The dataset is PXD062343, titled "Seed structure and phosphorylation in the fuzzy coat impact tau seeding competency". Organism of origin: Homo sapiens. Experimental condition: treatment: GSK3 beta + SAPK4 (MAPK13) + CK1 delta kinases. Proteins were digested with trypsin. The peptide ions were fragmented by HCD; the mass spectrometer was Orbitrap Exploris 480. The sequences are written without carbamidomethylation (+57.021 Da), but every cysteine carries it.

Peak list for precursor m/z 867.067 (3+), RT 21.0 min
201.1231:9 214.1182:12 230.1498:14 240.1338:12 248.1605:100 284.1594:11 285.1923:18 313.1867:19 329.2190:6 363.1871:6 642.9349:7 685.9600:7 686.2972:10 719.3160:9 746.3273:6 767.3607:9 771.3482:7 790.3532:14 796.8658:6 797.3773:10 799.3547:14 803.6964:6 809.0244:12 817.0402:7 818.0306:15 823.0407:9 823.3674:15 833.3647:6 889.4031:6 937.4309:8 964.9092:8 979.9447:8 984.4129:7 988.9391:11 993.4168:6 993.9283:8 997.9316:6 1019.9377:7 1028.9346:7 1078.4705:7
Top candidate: VTTVVATPGQGPDRPQEVSYTDTK with an iron(III) ion in place of three protons (+52.911 Da) (unlocalised)
ID confidence: 40%
Precursor neutral mass: 2598.179 Da
Ions assigned: b2 = 201.1231, y2-H2O = 230.1498, y2 = 248.1605, b3-H2O = 284.1594, y3 = 363.1871